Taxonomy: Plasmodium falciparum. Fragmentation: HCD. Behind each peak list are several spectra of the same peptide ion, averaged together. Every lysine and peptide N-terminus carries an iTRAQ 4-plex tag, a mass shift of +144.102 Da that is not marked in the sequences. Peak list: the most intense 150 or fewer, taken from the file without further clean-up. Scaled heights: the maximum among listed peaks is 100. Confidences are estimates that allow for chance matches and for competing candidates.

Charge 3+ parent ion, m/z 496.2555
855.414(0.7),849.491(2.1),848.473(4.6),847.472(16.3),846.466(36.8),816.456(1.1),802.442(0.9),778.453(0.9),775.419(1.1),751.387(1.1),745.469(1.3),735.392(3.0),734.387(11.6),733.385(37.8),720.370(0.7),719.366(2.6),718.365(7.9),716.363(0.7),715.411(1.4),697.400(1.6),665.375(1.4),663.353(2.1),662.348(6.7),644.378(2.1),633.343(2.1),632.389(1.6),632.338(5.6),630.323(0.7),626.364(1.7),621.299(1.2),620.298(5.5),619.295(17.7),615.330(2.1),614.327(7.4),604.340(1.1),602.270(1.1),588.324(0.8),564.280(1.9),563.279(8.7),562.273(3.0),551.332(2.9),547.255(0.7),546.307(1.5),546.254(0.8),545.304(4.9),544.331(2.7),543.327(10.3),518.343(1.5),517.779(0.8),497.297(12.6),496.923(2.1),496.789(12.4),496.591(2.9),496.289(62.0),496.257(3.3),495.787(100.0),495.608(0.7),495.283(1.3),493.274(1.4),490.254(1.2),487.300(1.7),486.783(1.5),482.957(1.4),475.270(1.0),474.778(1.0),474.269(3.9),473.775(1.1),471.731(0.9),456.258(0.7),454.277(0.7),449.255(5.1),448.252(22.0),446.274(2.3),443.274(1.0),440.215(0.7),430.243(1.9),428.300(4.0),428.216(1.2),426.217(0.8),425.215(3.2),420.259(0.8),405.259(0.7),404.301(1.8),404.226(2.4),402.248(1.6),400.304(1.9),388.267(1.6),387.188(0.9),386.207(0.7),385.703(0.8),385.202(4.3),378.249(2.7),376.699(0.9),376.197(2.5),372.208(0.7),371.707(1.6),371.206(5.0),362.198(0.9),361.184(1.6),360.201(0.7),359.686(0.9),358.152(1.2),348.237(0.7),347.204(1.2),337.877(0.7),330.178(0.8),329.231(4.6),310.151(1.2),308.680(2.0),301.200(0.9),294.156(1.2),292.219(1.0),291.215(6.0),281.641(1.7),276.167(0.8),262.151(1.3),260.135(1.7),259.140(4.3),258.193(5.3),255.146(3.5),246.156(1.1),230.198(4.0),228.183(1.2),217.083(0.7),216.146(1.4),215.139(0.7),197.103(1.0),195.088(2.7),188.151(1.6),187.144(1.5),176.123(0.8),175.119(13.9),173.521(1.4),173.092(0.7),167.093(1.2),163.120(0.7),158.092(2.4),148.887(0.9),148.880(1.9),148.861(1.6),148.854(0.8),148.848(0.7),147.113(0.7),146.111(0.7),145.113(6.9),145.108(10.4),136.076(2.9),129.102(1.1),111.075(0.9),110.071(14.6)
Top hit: DTLASHVGHYSR (prob. 99%)
Mods: only the fixed ones | Residues the ladder does not order: none
Annotation:
  175.119 y1+
  262.151 y2+
  425.215 y3+
  562.273 y4+
  281.641 y4++
  619.295 y5+
  310.151 y5++
  718.365 y6+
  359.686 y6++
  428.216 y7++
  471.731 y8++
  260.135 b1+
  361.184 b2+
  474.269 b3+
  545.304 b4+
  632.338 b5+
  385.202 b6++
  158.092 y1-NH3+
  602.270 y5-NH3+
  456.258 b3-H2O+
  751.387 b6-H2O+
  376.197 b6-H2O++
  446.274 a3+
  604.340 a5+
  490.254 precursor-H2O+++
  496.257 precursor+++
  294.156 HVG internal
  358.152 GHY internal
  110.071 Imm-H
  136.076 Imm-Y
  145.108 tag ion
  111.075 Imm-H M+1
  146.111 tag ion M+1
  176.123 y1+ M+1
  376.699 b6-H2O++ M+1
  385.703 b6++ M+1
  386.207 b6++ M+2
  426.217 y3+ M+1
  475.270 b3+ M+1
  496.591 precursor+++ M+1
  496.923 precursor+++ M+2
  546.307 b4+ M+1
  620.298 y5+ M+1
  621.299 y5+ M+2
  633.343 b5+ M+1
  719.366 y6+ M+1
  720.370 y6+ M+2